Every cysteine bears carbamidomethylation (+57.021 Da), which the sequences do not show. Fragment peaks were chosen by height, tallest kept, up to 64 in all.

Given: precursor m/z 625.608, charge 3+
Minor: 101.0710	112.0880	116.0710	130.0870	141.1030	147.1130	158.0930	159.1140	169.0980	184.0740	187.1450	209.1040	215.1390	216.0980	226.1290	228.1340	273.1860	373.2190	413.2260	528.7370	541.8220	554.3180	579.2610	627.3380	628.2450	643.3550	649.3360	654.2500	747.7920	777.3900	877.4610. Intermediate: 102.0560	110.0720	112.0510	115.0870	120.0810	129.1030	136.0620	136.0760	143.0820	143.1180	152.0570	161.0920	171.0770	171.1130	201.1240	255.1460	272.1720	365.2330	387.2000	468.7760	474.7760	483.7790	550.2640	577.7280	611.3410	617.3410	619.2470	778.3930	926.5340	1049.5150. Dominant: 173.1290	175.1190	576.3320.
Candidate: T[Phospho]RSHMAFENTSTSIAAA
Probability correct: 35%
Other candidates: TRS[Phospho]HMAFENTSTSIAAA 25%
The doubt is over which residue is modified.
Measured neutral mass: 1873.802 Da
Fragment ions, taking the likeliest candidate: 161.0920 [y_2], 120.0810 [immonium F], 143.0820 [y_2-H2O], 577.7280 [b_9²⁺], 619.2470 [b_10-H2O²⁺], 102.0560 [immonium E], 110.0720 [immonium H], 112.0880 [immonium R-NH3], 528.7370 [b_9-H3PO4²⁺], 628.2450 [b_10²⁺], 579.2610 [b_10-H3PO4²⁺]

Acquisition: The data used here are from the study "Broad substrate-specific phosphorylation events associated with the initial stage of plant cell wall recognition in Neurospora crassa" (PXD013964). Sample from Neurospora crassa. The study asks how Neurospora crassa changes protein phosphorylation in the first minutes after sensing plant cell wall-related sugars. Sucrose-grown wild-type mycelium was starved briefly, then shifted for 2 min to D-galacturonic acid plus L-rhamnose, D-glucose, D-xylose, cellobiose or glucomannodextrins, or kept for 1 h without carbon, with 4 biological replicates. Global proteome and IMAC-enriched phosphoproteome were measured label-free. Recorded for this sample: strain: FGSC 2489; genotype: wild type; medium: Vogel's salts, pre-grown on 2% sucrose; treatment: glucomannodextrins; dose: 2 mM; time: 2 minute; extract: IMAC phosphopeptide enrichment. Digestion: trypsin. Instrument | Q Exactive.